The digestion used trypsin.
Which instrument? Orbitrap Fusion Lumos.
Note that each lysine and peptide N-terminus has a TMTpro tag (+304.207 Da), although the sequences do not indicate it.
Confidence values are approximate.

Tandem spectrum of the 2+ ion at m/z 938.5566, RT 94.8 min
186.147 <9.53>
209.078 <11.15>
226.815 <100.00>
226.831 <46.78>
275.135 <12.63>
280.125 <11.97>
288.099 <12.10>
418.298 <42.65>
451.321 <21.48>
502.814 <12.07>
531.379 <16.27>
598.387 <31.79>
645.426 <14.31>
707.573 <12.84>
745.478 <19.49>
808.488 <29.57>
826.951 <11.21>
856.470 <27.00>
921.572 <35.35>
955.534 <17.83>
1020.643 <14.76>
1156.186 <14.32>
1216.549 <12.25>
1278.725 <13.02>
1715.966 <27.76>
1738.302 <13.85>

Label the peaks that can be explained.
451.321 = y_1 +K | 598.387 = y_2 +F | 856.470 = y_4 +EE | 955.534 = y_5 +V | 418.298 = b_1 +L | 531.379 = b_2 +I | 645.426 = b_3 +N | 808.488 = b_4 +Y | 921.572 = b_5 +L | 1020.643 = b_6 +V | 1278.725 = b_8 +EE

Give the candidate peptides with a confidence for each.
{"LINYLVEEFK": "secure"}

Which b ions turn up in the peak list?
b1, b2, b3, b4, b5, b6 and b8.

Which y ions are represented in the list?
y1, y2, y4 and y5.

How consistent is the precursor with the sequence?
The expected m/z is 938.5574, making the error -0.9 ppm.

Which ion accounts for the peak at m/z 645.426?
m/z 645.426 is assigned as b_3, that is, the first 3 residues (LIN), charge 1+.